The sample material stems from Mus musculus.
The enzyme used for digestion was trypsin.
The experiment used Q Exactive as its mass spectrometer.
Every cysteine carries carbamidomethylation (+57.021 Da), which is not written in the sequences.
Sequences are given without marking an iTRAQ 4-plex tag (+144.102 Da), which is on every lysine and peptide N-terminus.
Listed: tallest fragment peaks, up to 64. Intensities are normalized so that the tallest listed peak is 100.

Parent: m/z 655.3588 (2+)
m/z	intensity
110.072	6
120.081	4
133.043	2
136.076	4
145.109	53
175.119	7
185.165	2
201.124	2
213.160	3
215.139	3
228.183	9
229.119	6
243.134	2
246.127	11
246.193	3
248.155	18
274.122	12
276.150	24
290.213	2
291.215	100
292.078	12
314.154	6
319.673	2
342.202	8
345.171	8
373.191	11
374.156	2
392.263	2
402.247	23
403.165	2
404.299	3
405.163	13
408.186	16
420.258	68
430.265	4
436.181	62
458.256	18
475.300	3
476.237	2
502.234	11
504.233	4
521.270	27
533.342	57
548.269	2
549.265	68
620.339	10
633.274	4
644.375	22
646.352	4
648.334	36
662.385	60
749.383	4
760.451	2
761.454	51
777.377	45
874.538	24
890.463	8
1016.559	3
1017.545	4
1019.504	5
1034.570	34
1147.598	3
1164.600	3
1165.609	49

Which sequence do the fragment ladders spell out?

The precursor has m/z 655.3588 and charge 2+, which gives a neutral mass of 1308.703 Da.

y ions in order from the C-terminus, measured from water plus a proton (19.018):
y1 291.215: +272.197 = K(+144.10)
y2 420.258: +129.043 = E
y3 533.342: +113.084 = L/I
y4 662.385: +129.043 = E
y5 761.454: +99.069 = V
y6 874.538: +113.084 = L/I
y7 1034.570: +160.032 = C(+57.02)
Interval from the last y ion to the full peptide (MH+): 275.14 = M with the terminal +144.10

b ions, from the N-terminus, starting at a proton (1.007):
b1 276.150: +275.143 = M with the terminal +144.10
b2 436.181: +160.031 = C(+57.02)
b3 549.265: +113.084 = L/I
b4 648.334: +99.069 = V
b5 777.377: +129.043 = E
b6 890.463: +113.086 = L/I
b7 1019.504: +129.041 = E
End of the b ladder to MH+ - H2O: 272.20 = K(+144.10)

The matched peptide reads MCLVEIEK and has a calculated mass of 1308.703 Da. The ladders do not distinguish L from I.

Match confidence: 99%
Fragment ions: 291.215 = y1; 420.258 = y2; 533.342 = y3; 662.385 = y4; 761.454 = y5; 874.538 = y6; 1034.570 = y7; 276.150 = b1; 436.181 = b2; 549.265 = b3; 648.334 = b4; 777.377 = b5; 890.463 = b6; 1019.504 = b7; 402.247 = y2-H2O; 644.375 = y4-H2O; 1016.559 = y7-H2O; 1017.545 = y7-NH3; 248.155 = a1; 408.186 = a2; 521.270 = a3; 620.339 = a4; 749.383 = a5; 646.352 = precursor-H2O^2+; 185.165 = int(LV-CO); 201.124 = int(VE-CO); 213.160 = int(LV); 215.139 = int(EI-CO); 229.119 = int(VE); 243.134 = int(EI); 246.127 = int(CL-CO); 274.122 = int(CL); 342.202 = int(LVE); 373.191 = int(CLV); 502.234 = int(CLVE); 133.043 = immonium C(cam); 145.109 = cleaved tag